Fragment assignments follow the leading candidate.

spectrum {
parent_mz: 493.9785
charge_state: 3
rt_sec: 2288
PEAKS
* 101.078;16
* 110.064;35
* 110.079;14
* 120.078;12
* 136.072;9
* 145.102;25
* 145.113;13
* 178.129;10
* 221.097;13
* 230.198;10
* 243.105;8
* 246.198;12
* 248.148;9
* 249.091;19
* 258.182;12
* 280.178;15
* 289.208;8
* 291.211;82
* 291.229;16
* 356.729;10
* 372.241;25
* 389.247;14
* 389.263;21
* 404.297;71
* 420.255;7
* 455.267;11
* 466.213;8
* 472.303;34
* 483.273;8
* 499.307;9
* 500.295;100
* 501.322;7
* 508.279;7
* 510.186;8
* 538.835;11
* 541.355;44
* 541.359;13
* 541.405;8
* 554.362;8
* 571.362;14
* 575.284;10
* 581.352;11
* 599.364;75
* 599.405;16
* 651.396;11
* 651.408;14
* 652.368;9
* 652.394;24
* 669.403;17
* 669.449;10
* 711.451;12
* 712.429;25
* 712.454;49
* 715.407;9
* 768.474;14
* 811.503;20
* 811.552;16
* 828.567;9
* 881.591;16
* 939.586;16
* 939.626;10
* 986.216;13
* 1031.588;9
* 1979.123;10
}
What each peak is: [(291.211, "y1 +K[+144.1021]"), (404.297, "y2 +I"), (541.359, "y3 +H"), (768.474, "y5 +VQ"), (372.241, "b2 +[+144.1021]-LN"), (500.295, "b3 +Q"), (599.364, "b4 +V"), (712.454, "b5 +L"), (811.503, "b6 +V"), (939.586, "b7 +Q"), (651.408, "y4-18"), (652.394, "y4-17"), (483.273, "b3-17"), (581.352, "b4-18"), (230.198, "a1"), (472.303, "a3")]
Likeliest peptide: [+144.1021]-LNQVLVQHIK[+144.1021] (99%)
Matched intensity: 47%
Cleavages seen: 8 of 9
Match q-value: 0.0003
Neutral mass: 1478.914 Da
Order not fixed by the main ion series: L1-N2

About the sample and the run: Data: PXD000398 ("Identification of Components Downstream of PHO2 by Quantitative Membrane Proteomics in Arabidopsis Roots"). The sample was obtained from Arabidopsis thaliana. Conditions of this sample: material: root; fraction: SCX fraction 48. Protease for the digest: trypsin. MS used: TripleTOF 5600.